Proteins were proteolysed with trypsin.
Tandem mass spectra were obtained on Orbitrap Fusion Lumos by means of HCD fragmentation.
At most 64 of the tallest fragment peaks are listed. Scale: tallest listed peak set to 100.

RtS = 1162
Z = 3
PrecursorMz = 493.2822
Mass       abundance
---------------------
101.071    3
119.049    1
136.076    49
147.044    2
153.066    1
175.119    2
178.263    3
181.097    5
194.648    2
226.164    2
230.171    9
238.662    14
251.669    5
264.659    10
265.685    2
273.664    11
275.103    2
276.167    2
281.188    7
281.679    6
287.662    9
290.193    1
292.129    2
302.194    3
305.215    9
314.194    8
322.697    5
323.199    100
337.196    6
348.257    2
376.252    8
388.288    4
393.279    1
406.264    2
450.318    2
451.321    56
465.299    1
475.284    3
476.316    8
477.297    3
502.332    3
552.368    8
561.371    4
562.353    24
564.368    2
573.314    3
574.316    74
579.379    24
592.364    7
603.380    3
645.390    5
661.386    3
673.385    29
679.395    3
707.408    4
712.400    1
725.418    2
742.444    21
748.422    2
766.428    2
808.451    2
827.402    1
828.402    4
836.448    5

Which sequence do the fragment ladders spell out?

From precursor m/z 493.2822 and charge 3+, the neutral mass comes to 1476.825 Da.

Reading the y ions from the C-terminus, with water plus a proton (19.018) as the start:
y1 451.321: +432.303 = K(+304.21)
y2 552.368: +101.047 = T
y3 712.400: +160.032 = C(+57.02)
The whole peptide (MH+) lies 765.43 above the last y ion, matching a gap that this step does not resolve

Reading from the N-terminal end, the b series starts at a proton (1.007):
b1 406.264: +405.257 = T with the terminal +304.21
b3 592.364: +186.100 = a gap consistent with S + V
b4 679.395: +87.031 = S
b5 766.428: +87.033 = S
Remainder from the last b ion to MH+ minus water: 693.39 = a gap that this step does not resolve

Together the steps give [+304.2071]-T(186.100 Da)SSC[+57.0215]TK[+304.2071], with each open stretch written as its mass.

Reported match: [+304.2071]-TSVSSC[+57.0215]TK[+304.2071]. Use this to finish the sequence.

Gap 186.100 -> SV (186.100)
Its calculated mass is 1476.810 Da, and the precursor gives 1476.825.

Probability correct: 0.90
Peak identities: 226.164 y1++ | 305.215 intact tag | 406.264 b1 | 451.321 y1 | 465.299 a2 | 475.284 b2-H2O | 552.368 y2 | 564.368 a3 | 592.364 b3 | 661.386 b4-H2O | 679.395 b4 | 712.400 y3 | 748.422 b5-H2O | 766.428 b5